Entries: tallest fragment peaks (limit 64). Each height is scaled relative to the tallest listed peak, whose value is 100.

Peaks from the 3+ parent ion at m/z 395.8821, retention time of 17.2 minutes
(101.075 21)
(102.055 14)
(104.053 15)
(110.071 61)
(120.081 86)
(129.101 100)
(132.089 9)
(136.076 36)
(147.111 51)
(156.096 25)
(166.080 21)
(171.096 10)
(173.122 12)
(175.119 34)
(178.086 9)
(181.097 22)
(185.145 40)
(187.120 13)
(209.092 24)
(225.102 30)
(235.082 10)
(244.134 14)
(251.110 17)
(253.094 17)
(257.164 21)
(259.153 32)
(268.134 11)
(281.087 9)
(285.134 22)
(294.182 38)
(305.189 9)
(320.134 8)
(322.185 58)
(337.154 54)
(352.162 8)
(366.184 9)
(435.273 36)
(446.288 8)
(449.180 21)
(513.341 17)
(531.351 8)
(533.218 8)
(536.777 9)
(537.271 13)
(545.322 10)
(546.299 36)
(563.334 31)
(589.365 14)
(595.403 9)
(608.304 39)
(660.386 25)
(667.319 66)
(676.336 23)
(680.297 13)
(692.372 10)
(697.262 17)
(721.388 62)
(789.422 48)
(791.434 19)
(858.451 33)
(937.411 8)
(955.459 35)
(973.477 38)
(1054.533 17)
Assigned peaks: 147.111: y1 +K; 294.182: y2 +F; 537.271: y4 +NE; 608.304: y5 +A; 721.388: y6 +L; 858.451: y7 +H; 973.477: y8 +N(deam); 536.777: y9(2+) +V; 129.101: y1-H2O; 955.459: y8-H2O; 1054.533: y9-H2O; 352.162: int. VN(deam)H; 102.055: Imm-E; 110.071: Imm-H; 120.081: Imm-F
Hits: {"LVN(deam)HLANEFK": 0.95}
Mods: deamidation on N3 | Molecular formula: C54H84N14O16 | Share of listed intensity explained: 37% | Backbone bonds with an ion: 8 of 9 | Observed mass: 1184.624 Da

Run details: Enzymatic digestion was performed using trypsin.